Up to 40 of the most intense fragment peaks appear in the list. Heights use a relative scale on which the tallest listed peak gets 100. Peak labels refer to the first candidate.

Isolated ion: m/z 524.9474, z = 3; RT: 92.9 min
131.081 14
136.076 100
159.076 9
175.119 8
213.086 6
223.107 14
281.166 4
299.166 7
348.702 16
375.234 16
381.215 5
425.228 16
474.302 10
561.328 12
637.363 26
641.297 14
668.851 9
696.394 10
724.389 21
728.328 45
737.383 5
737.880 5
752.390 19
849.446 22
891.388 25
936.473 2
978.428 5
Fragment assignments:
y_1+ +R: 175.119
y_3+ +SI: 375.234
y_4+ +V: 474.302
y_5+ +Y: 637.363
y_6+ +D: 752.390
y_7+ +P: 849.446
y_7++: 425.228
y_11++: 668.851
y_12++ +H: 737.383
b_5+: 561.328
b_5++: 281.166
b_6+ +Y: 724.389
b_8+ +PD: 936.473
a_6+: 696.394
internal-PD: 213.086
immonium Y: 136.076
y_12++ iso1: 737.880
Top hit: VHRPAYPDYVSIR - confident, 99%
Modifications: none
Formula: C72H109N21O19
Precursor mass error: -0.3 ppm
Species: Pseudomonas putida
Observed mass: 1571.820 Da
Probable co-eluting peptide: ASYSMEFSK, charge 2, m/z 525.23; its peaks: b_2+ 159.076, y_3+ 381.215, y_5+ 641.297, y_6+ 728.328, y_7+ 891.388, y_8+ 978.428

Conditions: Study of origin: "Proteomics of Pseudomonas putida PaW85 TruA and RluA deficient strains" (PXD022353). Source species: Pseudomonas putida KT2440. The sample: strain: PaW85 (KT2440 isogenic); material: whole cells; genotype: wild type; medium: M9 glucose + casamino acids; time: mid-log phase. Proteins were subjected to digestion with trypsin. Tandem mass spectra were obtained on LTQ Orbitrap XL.